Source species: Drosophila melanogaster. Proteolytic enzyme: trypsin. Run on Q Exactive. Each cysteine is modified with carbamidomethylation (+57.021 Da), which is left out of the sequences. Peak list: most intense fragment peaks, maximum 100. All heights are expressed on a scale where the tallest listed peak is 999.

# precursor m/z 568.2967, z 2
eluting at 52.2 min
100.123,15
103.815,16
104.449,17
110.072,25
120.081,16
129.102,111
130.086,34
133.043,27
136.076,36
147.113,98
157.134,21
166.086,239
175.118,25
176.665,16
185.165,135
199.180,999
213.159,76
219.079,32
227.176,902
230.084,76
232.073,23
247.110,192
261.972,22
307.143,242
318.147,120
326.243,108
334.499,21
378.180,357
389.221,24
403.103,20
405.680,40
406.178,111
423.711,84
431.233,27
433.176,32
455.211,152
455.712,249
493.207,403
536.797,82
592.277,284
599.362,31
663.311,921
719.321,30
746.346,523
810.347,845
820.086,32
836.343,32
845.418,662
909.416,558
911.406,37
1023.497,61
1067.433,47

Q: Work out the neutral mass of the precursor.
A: 1134.579 Da; that is (m/z − 1.00728) times 2.

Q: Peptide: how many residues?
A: The peptide has 10 residues.

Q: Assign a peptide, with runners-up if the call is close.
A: LLVM[Oxidation]AVDACK [0.99]

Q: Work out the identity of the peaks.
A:
129.102 → y1-H2O
130.086 → y1-NH3
133.043 → Imm-C(cam)
147.113 → y1
185.165 → internal-LV-CO
199.180 → a2
213.159 → internal-LV
219.079 → internal-M[Oxidation]A
227.176 → b2
232.073 → internal-AC
247.110 → internal-VM[Oxidation]
307.143 → y2
318.147 → internal-VM[Oxidation]A
326.243 → b3
378.180 → y3
405.680 → y7++
431.233 → internal-LVM[Oxidation]A
433.176 → internal-M[Oxidation]AVD
455.211 → y8++
493.207 → y4
592.277 → y5
663.311 → y6
746.346 → y7-CH4SO
810.347 → y7
845.418 → y8-CH4SO
909.416 → y8

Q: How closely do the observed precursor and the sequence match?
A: Taking 568.2961 as the calculated m/z, the error equals +1.0 ppm.

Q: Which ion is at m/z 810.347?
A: The identity of the m/z 810.347 peak is y7: the last 7 residues (MAVDACK), charge 1+.